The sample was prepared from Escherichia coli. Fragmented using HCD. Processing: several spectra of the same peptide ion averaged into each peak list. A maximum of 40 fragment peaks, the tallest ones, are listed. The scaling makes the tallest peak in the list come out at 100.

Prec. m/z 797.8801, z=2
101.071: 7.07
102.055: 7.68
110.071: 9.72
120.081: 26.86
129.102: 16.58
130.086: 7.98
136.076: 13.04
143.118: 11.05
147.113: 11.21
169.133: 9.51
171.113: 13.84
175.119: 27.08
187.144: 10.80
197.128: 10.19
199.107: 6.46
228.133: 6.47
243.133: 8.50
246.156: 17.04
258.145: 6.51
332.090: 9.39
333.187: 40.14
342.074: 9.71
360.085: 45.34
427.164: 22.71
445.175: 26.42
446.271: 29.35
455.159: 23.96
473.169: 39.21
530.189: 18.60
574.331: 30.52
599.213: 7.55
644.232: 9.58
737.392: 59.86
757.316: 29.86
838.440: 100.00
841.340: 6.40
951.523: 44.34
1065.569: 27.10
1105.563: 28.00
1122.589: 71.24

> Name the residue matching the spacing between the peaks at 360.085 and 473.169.
With a residue mass of 113.084, leucine or isoleucine (L/I) matches the gap of 113.084.

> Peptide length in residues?
Residues: 14.

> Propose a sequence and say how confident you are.
C(pyrocam)DTLGNLTYQLSAR [99%]

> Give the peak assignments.
838.440 (y(7)) | 1122.589 (y(10)) | 737.392 (y(6)) | 360.085 (b(3)) | 951.523 (y(8)) | 333.187 (y(3)) | 473.169 (b(4)) | 574.331 (y(5)) | 757.316 (b(7)) | 446.271 (y(4)) | 1105.563 (y(10)-NH3) | 1065.569 (y(9)) | 175.119 (y(1)) | 445.175 (a(4)) | 455.159 (b(4)-H2O) | 530.189 (b(5)) | 246.156 (y(2)) | 171.113 (LG internal) | 136.076 (Y immonium) | 143.118 (LG-CO internal) | 342.074 (b(3)-H2O) | 644.232 (b(6)) | 332.090 (a(3)) | 101.071 (Q immonium) | 228.133 (NL internal) | 841.340 (b(8)-NH3)

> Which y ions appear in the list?
y1, y2, y3, y4, y5, y6, y7, y8, y9 and y10.

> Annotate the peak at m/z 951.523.
m/z 951.523, ion y(8), the last 8 residues (LTYQLSAR), charge 1+.